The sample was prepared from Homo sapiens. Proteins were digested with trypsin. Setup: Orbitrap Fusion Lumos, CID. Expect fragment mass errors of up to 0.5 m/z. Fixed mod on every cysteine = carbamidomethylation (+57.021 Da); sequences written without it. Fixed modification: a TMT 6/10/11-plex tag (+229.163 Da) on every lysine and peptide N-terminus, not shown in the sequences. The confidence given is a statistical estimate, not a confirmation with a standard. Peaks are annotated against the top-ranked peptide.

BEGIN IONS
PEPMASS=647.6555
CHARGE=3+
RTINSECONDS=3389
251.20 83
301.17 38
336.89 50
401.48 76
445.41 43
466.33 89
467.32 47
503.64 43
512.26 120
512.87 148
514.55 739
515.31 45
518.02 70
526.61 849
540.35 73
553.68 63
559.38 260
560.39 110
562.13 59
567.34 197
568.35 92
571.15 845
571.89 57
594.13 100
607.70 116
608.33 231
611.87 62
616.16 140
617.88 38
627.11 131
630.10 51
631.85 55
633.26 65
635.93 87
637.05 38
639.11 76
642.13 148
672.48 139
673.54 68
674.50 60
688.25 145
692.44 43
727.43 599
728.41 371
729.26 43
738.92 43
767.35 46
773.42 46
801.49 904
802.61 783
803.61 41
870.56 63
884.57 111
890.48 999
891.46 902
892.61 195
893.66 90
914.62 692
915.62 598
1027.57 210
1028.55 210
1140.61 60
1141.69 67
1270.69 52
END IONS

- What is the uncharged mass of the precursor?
  Mass (neutral) 1939.945 Da, computed as (m/z − 1.00728) × 3.

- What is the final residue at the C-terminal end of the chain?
  Arginine, i.e. R.

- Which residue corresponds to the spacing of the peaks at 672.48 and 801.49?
  The gap is 129.01, which matches glutamate (E), residue mass 129.04.

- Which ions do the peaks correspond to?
  b2 at 445.41 | y4 at 466.33 | y8++ at 514.55 | b7++ at 526.61 | b3 at 559.38 | b3 iso1 at 560.39 | y5 at 567.34 | y5 iso1 at 568.35 | y9++ at 571.15 | b8++ at 607.70 | p-H2O+++ at 642.13 | b4 at 672.48 | b4 iso1 at 673.54 | b9++ at 688.25 | y6 at 727.43 | b5 at 801.49 | y7 at 890.48 | b6 at 914.62 | y8 at 1027.57 | y9 at 1140.61

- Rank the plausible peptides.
  * TNNIELHYCTGAYR: firm

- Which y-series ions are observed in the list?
  y4, y5, y6, y7, y8 and y9.

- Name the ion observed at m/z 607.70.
  m/z 607.70 is identified as b8++, representing the first 8 residues (TNNIELHY), charge 2+.

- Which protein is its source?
  Integrator complex subunit 13 (INTS13, Q9NVM9), residues 323 to 336.

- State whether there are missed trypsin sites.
  The peptide contains none.